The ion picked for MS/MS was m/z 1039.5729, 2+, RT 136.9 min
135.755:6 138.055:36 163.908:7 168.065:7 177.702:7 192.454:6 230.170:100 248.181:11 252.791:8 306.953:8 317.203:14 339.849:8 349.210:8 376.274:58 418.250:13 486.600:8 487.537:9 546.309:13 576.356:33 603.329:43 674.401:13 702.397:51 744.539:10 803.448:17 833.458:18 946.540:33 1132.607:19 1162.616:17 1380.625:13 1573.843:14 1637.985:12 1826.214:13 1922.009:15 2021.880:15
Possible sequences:
#1 [TMT6plex]-STQGVTLTDLQEAEK[TMT6plex] (99%)
Molecular formula: C83[13C]8H154N20[15N]2O32
Precursor mass error: +0.2 ppm
Intensity explained: 69%
Organism: Homo sapiens
Neutral mass: 2077.131 Da
Order not fixed by the main ion series: T8-D9, Q11-E12
Ions assigned: 376.274 = y1, 576.356 = y3, 833.458 = y5, 946.540 = y6, 1162.616 = y8, 317.203 = b1, 418.250 = b2, 546.309 = b3, 603.329 = b4, 702.397 = b5, 803.448 = b6, 1132.607 = b9, 1573.843 = b13, 674.401 = a5, 230.170 = intact tag

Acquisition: Sample from Homo sapiens. The sample: material: lung tissue; clinical group: never-smoker lung adenocarcinoma without EGFR or ALK alteration; extract: tryptic peptides, high-pH reversed-phase fraction, global proteome; fraction: 3. The protease here was trypsin. Tandem mass spectra were obtained on Q Exactive by means of HCD fragmentation.